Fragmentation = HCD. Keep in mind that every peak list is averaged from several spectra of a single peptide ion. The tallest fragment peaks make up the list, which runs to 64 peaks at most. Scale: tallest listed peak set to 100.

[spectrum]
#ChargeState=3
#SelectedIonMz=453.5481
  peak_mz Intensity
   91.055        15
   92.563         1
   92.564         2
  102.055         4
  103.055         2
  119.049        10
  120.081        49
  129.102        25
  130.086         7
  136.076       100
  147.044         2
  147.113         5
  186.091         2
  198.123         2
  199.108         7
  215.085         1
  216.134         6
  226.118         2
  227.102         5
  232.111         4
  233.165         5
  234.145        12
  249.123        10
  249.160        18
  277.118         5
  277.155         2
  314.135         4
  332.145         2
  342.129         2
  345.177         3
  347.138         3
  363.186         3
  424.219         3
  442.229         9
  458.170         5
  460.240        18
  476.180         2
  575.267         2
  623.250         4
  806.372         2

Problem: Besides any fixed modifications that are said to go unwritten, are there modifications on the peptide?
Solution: No, nothing to report.

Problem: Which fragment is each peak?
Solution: 136.076 immonium Y, 120.081 immonium F, 129.102 y1-H2O, 249.160 a2, 460.240 y4, 234.145 y2, 249.123 FE-CO internal, 442.229 y4-H2O, 130.086 y1-NH3, 199.108 PE-CO internal, 216.134 y2-H2O, 147.113 y1, 227.102 PE internal, 277.118 FE internal, 314.135 PES internal, 232.111 CK internal, 102.055 immonium E, 347.138 CKD internal, 424.219 b3, 345.177 y3-H2O, 363.186 y3, 476.180 ECKD internal, 806.372 y7, 575.267 y5, 277.155 b2, 342.129 DPE internal

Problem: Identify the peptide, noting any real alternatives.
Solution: YLFECKDPESK
Estimated confidence: high